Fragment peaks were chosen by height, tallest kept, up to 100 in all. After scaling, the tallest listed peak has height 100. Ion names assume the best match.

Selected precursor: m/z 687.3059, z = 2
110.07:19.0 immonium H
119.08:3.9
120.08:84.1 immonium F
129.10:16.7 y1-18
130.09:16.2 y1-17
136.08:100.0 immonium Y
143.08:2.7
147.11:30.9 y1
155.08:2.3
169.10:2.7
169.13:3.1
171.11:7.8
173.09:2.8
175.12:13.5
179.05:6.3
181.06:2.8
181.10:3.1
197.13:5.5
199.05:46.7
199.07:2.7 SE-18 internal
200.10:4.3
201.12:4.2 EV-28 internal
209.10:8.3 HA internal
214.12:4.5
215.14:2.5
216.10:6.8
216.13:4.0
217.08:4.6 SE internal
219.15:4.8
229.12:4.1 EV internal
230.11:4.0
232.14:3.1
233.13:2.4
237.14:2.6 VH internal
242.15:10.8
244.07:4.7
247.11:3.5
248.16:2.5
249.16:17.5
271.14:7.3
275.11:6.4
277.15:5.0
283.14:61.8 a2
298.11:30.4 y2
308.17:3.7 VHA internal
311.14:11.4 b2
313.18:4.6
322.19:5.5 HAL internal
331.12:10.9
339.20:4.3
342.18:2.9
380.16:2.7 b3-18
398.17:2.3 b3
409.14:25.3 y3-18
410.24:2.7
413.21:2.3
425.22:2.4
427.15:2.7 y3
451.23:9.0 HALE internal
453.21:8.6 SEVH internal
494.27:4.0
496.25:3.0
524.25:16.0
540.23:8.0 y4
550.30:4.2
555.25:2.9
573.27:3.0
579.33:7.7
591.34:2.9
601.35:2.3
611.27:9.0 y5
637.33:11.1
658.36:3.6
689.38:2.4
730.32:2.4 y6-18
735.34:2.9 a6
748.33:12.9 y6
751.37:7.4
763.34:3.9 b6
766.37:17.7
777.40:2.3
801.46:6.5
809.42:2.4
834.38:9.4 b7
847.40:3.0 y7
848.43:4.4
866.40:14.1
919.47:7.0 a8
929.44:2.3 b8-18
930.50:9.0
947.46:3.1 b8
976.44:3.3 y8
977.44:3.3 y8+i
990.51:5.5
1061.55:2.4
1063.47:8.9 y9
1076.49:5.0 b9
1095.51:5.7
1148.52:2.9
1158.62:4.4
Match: FYSEVHALEC(triox)K - 0.90
Modified residues: trioxidation on C10; Molecular formula: C60H88N14O21S; Theoretical neutral mass: 1372.5969 Da; Intensity explained: 59%; Cleavages seen: 9 of 10; Precursor neutral mass: 1372.597 Da; Residues the ladder does not order: F1-Y2

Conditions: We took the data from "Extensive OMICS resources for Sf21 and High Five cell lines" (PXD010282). The study's record names Spodoptera frugiperda and Trichoplusia ni. The proteins were cleaved with trypsin. Fragment peaks have been charge-reduced to 1+ wherever their charge could be determined.